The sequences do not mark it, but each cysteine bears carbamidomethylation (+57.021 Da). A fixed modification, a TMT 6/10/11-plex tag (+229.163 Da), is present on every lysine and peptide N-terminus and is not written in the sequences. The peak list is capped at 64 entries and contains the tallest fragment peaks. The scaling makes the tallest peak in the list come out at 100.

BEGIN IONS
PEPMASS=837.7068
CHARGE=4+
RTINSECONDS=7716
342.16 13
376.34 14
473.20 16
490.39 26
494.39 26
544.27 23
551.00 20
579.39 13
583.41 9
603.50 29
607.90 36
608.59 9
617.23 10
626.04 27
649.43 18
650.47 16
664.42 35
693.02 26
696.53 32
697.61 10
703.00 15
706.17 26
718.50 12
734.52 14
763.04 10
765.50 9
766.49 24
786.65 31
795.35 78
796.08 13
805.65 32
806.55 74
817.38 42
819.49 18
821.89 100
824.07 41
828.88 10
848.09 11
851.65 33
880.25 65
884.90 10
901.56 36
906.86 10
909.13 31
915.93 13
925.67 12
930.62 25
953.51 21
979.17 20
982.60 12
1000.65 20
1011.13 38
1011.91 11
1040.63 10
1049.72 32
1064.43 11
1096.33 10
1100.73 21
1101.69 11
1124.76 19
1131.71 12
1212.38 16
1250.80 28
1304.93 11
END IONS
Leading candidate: PQQLPHGLGGIGM[+15.9949]GLGPGGQPIDANHLNK
Confidence: 99%
Mods: oxidation on M13
Chemical formula: C141[13C]8H241N41[15N]2O42S
Precursor mass error: +0.2 ppm
Source protein: Heterogeneous nuclear ribonucleoprotein M (HNRNPM, P52272)
Residues: 294-322
Peak identities:
ion	m/z
y(1)	376.34
y(2)	490.39
b(7)++	494.39
b(8)++	551.00
b(9)++	579.39
b(3)	583.41
y(3)	603.50
b(10)++	607.90
y(9)++	626.04
b(11)++	664.42
b(12)++	693.02
b(4)	696.53
b(4) isotope	697.61
y(11)++	718.50
b(13)++	766.49
b(14)++	795.35
y(14)++	824.07
b(15)++	851.65
b(16)++	880.25
y(16)++	909.13
y(6)	925.67
b(6)	930.62
y(17)++	982.60
y(18)++	1011.13
y(7)	1040.63
b(20)++	1049.72
y(20)++	1096.33
b(8)	1100.73
b(8) isotope	1101.69
y(21)++	1124.76
b(23)++	1212.38
y(9)	1250.80
b(25)++	1304.93

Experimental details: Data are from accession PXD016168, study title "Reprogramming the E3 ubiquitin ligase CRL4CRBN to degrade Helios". Sample source (organism): Homo sapiens. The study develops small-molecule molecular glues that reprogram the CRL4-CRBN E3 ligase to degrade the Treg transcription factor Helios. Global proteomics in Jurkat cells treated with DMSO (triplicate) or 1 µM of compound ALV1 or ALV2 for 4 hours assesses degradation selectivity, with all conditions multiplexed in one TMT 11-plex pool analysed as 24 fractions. Sample details: run type: fraction series; strain: Jurkat; material: cells; health: T-cell acute lymphoblastic leukemia cell line; time: 4 hours; tmt channels: vehicle (DMSO) x3, ALV1 1 µM, ALV2 1 µM; fraction: 20. The proteins were cleaved with trypsin. Data were collected with CID fragmentation on Orbitrap Fusion Lumos. MS2 resolution: low (0.5 m/z tolerance).